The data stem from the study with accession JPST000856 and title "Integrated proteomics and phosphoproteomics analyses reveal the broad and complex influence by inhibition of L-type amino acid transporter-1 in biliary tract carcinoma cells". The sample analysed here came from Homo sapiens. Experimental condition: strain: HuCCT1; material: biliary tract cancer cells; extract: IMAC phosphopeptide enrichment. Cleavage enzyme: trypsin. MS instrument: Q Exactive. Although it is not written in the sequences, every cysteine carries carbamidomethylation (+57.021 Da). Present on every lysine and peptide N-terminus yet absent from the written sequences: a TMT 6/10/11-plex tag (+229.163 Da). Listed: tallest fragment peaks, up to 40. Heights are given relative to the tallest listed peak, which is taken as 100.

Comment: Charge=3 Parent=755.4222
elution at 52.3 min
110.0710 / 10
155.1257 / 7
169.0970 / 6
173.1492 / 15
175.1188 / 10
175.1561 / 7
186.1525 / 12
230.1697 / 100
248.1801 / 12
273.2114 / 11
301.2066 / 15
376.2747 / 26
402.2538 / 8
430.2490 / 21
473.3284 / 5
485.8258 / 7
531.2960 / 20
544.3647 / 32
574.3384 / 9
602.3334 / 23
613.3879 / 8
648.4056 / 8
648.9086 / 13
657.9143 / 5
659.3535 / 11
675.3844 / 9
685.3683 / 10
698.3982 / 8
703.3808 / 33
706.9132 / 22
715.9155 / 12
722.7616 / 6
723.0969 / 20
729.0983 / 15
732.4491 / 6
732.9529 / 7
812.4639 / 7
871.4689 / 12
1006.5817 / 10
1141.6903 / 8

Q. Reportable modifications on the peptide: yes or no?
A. Yes, it has phosphorylation on S12.

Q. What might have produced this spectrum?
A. AETATPAPVEKS(+79.97)PAK
Posterior probability: 99%

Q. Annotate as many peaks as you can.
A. 169.10: internal PA; 230.17: intact tag; 273.21: a1; 301.21: b1; 376.27: y1; 402.25: a2; 430.25: b2; 485.83: y5-H3PO4^2; 531.30: b3; 544.36: y3; 574.34: a4; 602.33: b4; 613.39: y4-H3PO4; 648.41: y8-H3PO4^2; 648.91: y8-H3PO4^2 isotope; 675.38: a5; 685.37: b5-H2O; 703.38: b5; 722.76: prec-H3PO4^3; 732.45: y10-H3PO4^2; 732.95: y10-H3PO4^2 isotope; 871.47: b7

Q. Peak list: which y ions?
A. y1 and y3.

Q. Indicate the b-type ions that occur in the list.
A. b1, b2, b3, b4, b5 and b7.

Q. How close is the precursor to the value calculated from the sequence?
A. The theoretical m/z is 755.4217, which gives an error of +0.6 ppm.

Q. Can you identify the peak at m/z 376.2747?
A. Ion: y1. m/z: 376.2747. Corresponds to the last residue (K), charge 1+.